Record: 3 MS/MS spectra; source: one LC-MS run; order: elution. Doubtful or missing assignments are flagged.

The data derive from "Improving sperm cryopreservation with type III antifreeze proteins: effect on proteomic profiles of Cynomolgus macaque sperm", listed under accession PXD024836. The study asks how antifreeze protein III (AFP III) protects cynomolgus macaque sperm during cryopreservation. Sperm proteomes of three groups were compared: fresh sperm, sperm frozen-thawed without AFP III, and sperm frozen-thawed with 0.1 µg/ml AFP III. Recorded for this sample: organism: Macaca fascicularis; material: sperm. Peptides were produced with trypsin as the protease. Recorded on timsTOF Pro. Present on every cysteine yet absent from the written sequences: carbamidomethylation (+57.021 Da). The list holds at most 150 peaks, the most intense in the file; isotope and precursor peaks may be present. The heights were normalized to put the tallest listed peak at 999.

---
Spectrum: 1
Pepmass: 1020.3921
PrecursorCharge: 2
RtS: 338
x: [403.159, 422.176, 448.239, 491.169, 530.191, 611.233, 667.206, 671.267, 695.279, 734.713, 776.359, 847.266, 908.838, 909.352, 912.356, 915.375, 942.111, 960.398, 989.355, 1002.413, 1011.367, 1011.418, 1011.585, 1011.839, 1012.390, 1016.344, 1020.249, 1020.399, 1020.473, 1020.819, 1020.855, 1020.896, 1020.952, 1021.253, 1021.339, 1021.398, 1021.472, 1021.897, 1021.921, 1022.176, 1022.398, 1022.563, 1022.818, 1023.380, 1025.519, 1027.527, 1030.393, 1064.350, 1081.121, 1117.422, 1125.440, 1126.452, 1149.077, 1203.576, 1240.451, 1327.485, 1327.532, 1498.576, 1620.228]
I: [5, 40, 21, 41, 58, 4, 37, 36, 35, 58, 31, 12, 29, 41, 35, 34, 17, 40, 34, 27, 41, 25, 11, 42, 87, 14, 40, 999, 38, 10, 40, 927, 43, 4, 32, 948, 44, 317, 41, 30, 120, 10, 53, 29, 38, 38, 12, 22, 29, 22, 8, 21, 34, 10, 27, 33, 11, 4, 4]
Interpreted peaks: 448.239 is y(4)+, 1125.440 is y(10)+, 1240.451 is y(11)+, 1327.485 is y(12)+, 915.375 is b(8)+, 1030.393 is b(9)+, 1117.422 is b(10)+, 695.279 is b(6)-H2O+, 1012.390 is b(9)-H2O+, 1011.418 is p-H2O++, 1020.399 is p++, 403.159 is int(SNSN)
Putative IDs:
1) SHCQLSSDN[Deamidated]SNSNCVSDK (70%)

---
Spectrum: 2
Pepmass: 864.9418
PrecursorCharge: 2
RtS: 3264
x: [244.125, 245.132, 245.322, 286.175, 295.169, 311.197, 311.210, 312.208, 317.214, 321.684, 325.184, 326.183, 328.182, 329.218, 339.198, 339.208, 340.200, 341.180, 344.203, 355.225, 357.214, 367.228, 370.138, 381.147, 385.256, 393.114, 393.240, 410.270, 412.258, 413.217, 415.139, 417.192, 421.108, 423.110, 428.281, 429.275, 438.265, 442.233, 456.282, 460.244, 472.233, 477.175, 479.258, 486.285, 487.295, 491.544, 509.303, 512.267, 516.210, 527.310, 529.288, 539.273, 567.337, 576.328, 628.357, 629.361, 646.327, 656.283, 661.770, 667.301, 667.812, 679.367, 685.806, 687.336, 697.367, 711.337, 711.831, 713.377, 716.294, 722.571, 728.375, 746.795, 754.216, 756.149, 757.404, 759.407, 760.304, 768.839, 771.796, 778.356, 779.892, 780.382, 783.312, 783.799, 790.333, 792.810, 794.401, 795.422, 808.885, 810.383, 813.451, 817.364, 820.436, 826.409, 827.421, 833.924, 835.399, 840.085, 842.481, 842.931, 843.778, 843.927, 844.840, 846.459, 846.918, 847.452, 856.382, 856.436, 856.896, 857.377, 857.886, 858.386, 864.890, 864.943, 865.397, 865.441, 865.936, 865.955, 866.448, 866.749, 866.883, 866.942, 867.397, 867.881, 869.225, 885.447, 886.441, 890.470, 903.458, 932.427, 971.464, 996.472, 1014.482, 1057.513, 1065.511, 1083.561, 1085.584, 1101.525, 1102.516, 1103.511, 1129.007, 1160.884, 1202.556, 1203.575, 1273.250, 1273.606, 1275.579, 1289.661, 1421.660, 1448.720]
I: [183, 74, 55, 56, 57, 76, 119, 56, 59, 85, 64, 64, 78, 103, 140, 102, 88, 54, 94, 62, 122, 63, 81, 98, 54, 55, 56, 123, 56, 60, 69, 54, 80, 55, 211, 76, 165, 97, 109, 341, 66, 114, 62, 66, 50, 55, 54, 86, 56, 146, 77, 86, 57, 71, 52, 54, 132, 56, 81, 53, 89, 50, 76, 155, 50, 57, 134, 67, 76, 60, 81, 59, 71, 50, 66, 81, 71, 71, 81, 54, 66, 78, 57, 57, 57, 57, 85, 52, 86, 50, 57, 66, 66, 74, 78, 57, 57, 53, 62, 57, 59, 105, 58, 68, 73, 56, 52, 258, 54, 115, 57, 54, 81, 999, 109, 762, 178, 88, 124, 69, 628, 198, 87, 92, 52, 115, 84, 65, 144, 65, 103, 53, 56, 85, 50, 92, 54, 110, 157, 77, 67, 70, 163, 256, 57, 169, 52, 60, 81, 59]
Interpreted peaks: 460.244 is y(4)+, 646.327 is y(5)+, 759.407 is y(6)+, 846.459 is y(7)+, 903.458 is y(8)+, 1101.525 is y(10)+, 1202.556 is y(11)+, 1273.606 is y(12)+, 244.125 is b(3)+, 357.214 is b(4)+, 456.282 is b(5)+, 527.310 is b(6)+, 628.357 is b(7)+, 826.409 is b(9)+, 1083.561 is b(12)+, 442.233 is y(4)-H2O+, 885.447 is y(8)-H2O+, 1014.482 is y(9)-H2O+, 820.436 is y(16)-H2O++, 339.198 is b(4)-H2O+, 438.265 is b(5)-H2O+, 509.303 is b(6)-H2O+, 679.367 is b(8)-H2O+, 329.218 is a(4)+, 428.281 is a(5)+, 856.436 is p-NH3++, 864.943 is p++, 286.175 is int(ATI), 341.180 is int(VATS[Dehydrated]), 865.441 is p++ 13C, 865.936 is p++ 13C2
Putative IDs:
1) AATIVATS[Dehydrated]EGSLWGLDR (35%)
2) AATIVATSE[Dehydrated]GSLWGLDR (30%)
3) AATIVATSEGS[Dehydrated]LWGLDR (20%)

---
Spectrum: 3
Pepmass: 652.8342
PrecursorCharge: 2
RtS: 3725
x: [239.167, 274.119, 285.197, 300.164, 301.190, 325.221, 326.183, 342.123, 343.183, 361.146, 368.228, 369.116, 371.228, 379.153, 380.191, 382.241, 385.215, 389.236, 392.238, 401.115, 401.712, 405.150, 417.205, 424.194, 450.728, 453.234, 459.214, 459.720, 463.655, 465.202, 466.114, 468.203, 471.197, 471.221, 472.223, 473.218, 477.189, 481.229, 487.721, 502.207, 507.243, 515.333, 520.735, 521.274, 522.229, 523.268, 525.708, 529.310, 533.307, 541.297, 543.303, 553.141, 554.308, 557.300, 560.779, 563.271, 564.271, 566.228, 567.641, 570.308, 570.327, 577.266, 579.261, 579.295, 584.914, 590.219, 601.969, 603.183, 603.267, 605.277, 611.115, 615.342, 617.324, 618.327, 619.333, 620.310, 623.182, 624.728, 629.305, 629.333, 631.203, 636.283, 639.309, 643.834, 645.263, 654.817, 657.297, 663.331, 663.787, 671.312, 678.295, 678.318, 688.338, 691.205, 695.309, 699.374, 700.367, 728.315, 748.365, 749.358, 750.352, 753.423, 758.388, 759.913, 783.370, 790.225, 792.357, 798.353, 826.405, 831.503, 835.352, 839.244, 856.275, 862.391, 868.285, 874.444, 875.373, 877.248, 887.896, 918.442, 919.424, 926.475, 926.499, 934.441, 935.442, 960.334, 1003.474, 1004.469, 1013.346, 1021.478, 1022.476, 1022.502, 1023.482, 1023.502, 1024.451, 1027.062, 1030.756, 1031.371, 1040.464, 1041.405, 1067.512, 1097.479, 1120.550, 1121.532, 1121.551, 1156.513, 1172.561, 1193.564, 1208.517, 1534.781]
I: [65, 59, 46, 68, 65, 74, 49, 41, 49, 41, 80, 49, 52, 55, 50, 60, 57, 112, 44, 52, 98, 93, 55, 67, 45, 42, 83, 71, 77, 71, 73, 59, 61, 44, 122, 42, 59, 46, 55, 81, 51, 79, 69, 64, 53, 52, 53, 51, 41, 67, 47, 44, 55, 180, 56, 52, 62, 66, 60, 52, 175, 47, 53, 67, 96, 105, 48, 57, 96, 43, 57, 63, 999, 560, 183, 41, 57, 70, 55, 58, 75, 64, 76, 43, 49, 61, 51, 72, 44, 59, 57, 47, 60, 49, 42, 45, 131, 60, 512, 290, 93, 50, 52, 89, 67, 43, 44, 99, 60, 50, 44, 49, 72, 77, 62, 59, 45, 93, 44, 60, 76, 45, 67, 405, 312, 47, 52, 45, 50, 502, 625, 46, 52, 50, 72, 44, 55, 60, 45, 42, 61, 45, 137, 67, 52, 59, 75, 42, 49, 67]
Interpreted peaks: 389.236 is y(3)+, 617.324 is y(5)+, 748.365 is y(6)+, 934.441 is y(7)+, 1021.478 is y(8)+, 1120.550 is y(9)+, 560.779 is y(9)++, 371.228 is b(4)+, 557.300 is b(5)+, 688.338 is b(6)+, 300.164 is y(5)-H2O++, 459.214 is y(7)-NH3++, 1003.474 is y(8)-H2O+, 529.310 is a(5)+, 643.834 is p-H2O++, 471.221 is int(PMLE), 473.218 is int(MPML), 502.207 is int(SWMP), 459.720 is y(7)-NH3++ 13C, 618.327 is y(5)+ 13C, 619.333 is y(5)+ 13C2, 935.442 is y(7)+ 13C, 1004.469 is y(8)-H2O+ 13C, 1022.476 is y(8)+ 13C, 1023.482 is y(8)+ 13C2, 1121.551 is y(9)+ 13C
Putative IDs:
1) LAVSWMPMLEK (99%)
Precursor error: -10.0 ppm
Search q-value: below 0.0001